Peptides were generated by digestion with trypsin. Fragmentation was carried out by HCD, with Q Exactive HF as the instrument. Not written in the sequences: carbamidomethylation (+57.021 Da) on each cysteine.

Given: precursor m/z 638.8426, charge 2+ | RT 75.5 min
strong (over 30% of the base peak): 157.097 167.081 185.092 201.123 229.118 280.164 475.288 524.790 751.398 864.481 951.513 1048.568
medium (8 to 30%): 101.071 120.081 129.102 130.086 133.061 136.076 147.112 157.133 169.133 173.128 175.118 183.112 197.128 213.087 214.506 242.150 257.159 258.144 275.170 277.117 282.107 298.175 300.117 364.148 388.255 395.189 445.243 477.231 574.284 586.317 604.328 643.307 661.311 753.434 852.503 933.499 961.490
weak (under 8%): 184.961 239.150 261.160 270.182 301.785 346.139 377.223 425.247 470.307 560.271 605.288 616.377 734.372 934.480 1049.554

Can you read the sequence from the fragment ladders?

For the precursor at m/z 638.8426 in charge state 2+, the neutral mass is 1275.671 Da.

y-ion series, C-terminus onward, starting at 19.018 (water plus a proton):
y1 147.112: +128.094 = K
y2 275.170: +128.058 = Q
y3 388.255: +113.085 = L/I
y4 475.288: +87.033 = S
y5 604.328: +129.040 = E
y6 751.398: +147.070 = F
y7 864.481: +113.083 = L/I
y8 951.513: +87.032 = S
y9 1048.568: +97.055 = P
MH+ minus the last y ion: 228.11 = a gap that could be D + L/I, or E + V, or M + P

The steps fix <gap 228.11>PSLFESLQK, where a mass stands for residues that they leave open. Read L as L or I.

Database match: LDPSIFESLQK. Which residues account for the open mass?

Gap 228.11 -> LD (228.111)
Peptide mass: 1275.671 Da (calculated).

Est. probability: 99%
Assigned peaks: 101.071 = imm. Q, 120.081 = imm. F, 129.102 = y1-H2O, 130.086 = y1-NH3, 147.112 = y1, 157.097 = internal PS-CO, 167.081 = internal PS-H2O, 185.092 = internal PS, 201.123 = a2, 213.087 = internal DP, 229.118 = b2, 242.150 = internal LQ, 257.159 = y2-H2O, 258.144 = y2-NH3, 261.160 = internal IF, 275.170 = y2, 277.117 = internal FE, 282.107 = internal DPS-H2O, 298.175 = a3, 300.117 = internal DPS, 346.139 = internal FES-H2O, 364.148 = internal FES, 388.255 = y3, 395.189 = b4-H2O, 445.243 = internal PSIF, 475.288 = y4, 477.231 = internal SIFE, 524.790 = y9++, 574.284 = internal PSIFE, 586.317 = y5-H2O, 604.328 = y5, 734.372 = y6-NH3, 751.398 = y6, 864.481 = y7, 933.499 = y8-H2O, 934.480 = y8-NH3, 951.513 = y8, 1048.568 = y9